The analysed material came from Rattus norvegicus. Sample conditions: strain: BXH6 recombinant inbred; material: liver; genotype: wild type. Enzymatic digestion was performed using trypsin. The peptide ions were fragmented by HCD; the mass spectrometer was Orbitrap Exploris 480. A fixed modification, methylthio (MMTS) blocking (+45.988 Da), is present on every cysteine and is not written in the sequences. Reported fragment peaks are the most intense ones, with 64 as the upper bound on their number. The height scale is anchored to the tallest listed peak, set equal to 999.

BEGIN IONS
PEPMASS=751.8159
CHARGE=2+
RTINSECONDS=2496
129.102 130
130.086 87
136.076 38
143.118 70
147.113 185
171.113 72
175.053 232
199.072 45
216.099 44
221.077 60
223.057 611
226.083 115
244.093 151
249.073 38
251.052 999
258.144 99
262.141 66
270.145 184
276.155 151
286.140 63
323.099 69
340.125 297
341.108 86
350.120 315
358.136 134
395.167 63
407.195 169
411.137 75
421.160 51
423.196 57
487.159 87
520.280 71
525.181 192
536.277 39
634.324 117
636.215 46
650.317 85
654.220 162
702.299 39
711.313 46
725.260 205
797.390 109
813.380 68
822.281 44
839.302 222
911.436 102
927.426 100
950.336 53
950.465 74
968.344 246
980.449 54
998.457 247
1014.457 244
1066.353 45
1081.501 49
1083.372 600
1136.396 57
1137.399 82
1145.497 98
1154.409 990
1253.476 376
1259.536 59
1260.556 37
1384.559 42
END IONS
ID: ENNM(+15.99)SNYNLMEK (almost certain)
Precursor error: -0.3 ppm
Cleavages seen: 10 of 11
Protein match: Sulfotransferase 2A6 (Sult2a6, P22789)
Observed mass: 1501.617 Da
Ions assigned: {"147.11": "y1 +K", "276.16": "y2 +E", "407.20": "y3 +M", "520.28": "y4 +L", "634.32": "y5 +N", "797.39": "y6 +Y", "911.44": "y7 +N", "998.46": "y8 +S", "1145.50": "y9 +M(+15.99)", "1259.54": "y10 +N", "244.09": "b2 +EN", "358.14": "b3 +N", "129.10": "y1-18", "130.09": "y1-17", "258.14": "y2-18", "980.45": "y8-18", "1081.50": "y9-64", "226.08": "b2-18", "340.13": "b3-18", "341.11": "b3-17", "487.16": "b4-18", "216.10": "a2", "136.08": "Y immonium"}
Likely interfering peptide: TCVADENAENCDK, charge 2, m/z 752.27; its peaks: b2 251.05, y2 262.14, b3 350.12, y3 411.14, b4 421.16, y4 525.18, y5 654.22, y6 725.26, y7 839.30, y8 968.34, y9 1083.37, y10 1154.41, y11 1253.48